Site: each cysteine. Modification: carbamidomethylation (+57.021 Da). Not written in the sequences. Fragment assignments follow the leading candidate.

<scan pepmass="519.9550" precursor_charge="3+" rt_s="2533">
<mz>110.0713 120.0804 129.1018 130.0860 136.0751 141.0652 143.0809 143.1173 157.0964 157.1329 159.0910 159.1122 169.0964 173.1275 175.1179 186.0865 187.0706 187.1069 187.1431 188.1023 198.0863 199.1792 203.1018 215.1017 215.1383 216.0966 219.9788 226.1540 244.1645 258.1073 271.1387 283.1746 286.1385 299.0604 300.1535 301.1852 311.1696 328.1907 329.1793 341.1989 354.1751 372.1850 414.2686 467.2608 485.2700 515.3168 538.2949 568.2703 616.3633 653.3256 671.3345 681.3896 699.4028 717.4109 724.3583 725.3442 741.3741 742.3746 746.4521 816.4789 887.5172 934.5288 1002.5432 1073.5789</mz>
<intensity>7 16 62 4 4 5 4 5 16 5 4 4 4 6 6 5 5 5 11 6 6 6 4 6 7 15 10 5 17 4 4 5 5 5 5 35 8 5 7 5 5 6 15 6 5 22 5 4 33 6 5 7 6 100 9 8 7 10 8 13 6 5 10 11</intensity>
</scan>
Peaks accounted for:
- 717.4109: y7
- 129.1018: a2
- 301.1852: y3
- 616.3633: y6
- 515.3168: y5
- 244.1645: y2
- 157.0964: b2
- 414.2686: y4
- 216.0966: internal NT
- 816.4789: y8
- 187.1431: internal TL-CO
- 1073.5789: y11
- 1002.5432: y10
- 742.3746: b8
- 724.3583: b8-H2O
- 311.1696: internal NTL-H2O
- 725.3442: b8-NH3
- 329.1793: internal NTL
- 215.1383: internal TL
- 887.5172: y9
- 699.4028: y7-H2O
- 188.1023: internal NT-CO
- 372.1850: b4
- 653.3256: b7-H2O
- 198.0863: internal NT-H2O
- 467.2608: b5-H2O
- 283.1746: y3-H2O
- 187.0706: internal AD
- 671.3345: b7
- 538.2949: b6-H2O
- 300.1535: internal LAD
- 485.2700: b5
- 286.1385: internal DAV
- 354.1751: b4-H2O
- 226.1540: y2-H2O
- 258.1073: internal ADA
- 271.1387: b3
- 203.1018: internal TT
- 130.0860: y1-NH3
Top candidate: GVNTLADAVTTTLGPK
Probability correct: 0.99
Molecular formula: C67H116N18O24
Calculated monoisotopic mass: 1556.8410 Da
Precursor error: +1.4 ppm
Intensity explained: 78%
Backbone bonds with an ion: 13 of 15
Neutral mass: 1556.843 Da

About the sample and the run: Experimental condition: organism: Homo sapiens; material: ancient dental calculus; protein fraction: insoluble (GuHCl). Digestion protease: trypsin.